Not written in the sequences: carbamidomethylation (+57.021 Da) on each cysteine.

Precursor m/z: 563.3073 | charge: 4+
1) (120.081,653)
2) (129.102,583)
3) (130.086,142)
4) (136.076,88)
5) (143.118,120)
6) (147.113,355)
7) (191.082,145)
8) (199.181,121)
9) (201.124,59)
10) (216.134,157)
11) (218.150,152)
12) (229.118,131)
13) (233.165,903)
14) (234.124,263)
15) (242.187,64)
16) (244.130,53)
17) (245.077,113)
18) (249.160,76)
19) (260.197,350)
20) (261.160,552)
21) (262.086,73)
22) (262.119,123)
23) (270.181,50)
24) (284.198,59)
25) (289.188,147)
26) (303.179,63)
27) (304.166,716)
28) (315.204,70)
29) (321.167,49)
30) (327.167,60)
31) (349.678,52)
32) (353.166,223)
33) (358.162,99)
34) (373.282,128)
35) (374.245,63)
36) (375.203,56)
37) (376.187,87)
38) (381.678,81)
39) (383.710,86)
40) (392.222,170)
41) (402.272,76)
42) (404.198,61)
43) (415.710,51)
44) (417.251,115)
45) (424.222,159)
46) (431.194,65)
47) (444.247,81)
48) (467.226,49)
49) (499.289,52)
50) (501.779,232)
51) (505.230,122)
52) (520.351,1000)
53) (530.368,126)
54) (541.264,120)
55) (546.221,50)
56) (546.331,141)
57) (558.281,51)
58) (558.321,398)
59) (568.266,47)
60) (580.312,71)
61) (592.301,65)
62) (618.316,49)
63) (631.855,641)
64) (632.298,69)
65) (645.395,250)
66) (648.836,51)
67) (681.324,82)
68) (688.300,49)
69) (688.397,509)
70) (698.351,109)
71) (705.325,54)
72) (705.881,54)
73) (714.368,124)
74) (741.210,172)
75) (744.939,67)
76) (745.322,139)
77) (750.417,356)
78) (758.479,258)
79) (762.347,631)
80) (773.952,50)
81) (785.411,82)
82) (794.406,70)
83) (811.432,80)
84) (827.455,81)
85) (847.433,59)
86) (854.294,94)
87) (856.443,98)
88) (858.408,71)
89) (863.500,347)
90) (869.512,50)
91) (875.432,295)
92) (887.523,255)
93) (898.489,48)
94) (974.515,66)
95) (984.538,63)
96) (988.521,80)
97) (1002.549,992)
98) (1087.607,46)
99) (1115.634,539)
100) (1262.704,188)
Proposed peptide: SKVENM(ox)GIIFIDEIDKIAAK
Estimated confidence: 0.99
Close rivals: -
Modified residues: oxidation on M6 | Calculated mass: 2249.1977 Da | Mass error: +1.1 ppm | Intensity explained: 64% | Cleavages seen: 17 of 19 | Neutral mass: 2249.200 Da
Identified fragments:
immonium F 120.081
y1-H2O 129.102
y1-NH3 130.086
y1 147.113
y2-NH3 201.124
b2 216.134
y2 218.150
internal VE 229.118
internal IF-CO 233.165
internal KI 242.187
internal DK 244.130
internal DE 245.077
internal IF 261.160
internal NM(ox) 262.086
internal GII 284.198
y3 289.188
b3 315.204
b6(2+) 353.166
internal IDE 358.162
internal IIF 374.245
internal FID 376.187
b7(2+) 381.678
y4 402.272
b4 444.247
y9(2+) 501.779
internal FIDE 505.230
y5 530.368
b5-NH3 541.264
y10(2+) 558.321
y11(2+) 631.855
y6 645.395
b6-NH3 688.300
y12(2+) 688.397
b7-CH4SO 698.351
b6 705.325
y13(2+) 744.939
b7-NH3 745.322
y7 758.479
b7 762.347
b14-H2O(2+) 794.406
b8-CH4SO 811.432
a8 847.433
b8-NH3 858.408
y8-H2O 869.512
b8 875.432
y8 887.523
y9-H2O 984.538
b9 988.521
y9 1002.549
y10 1115.634
y11 1262.704

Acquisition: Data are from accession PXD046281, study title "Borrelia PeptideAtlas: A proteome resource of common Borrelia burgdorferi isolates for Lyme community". This one is from Borreliella burgdorferi. Sample details: run type: fraction series; strain: B31-5A4; extract: total proteome, high pH reversed-phase fractionation; fraction: fraction 7.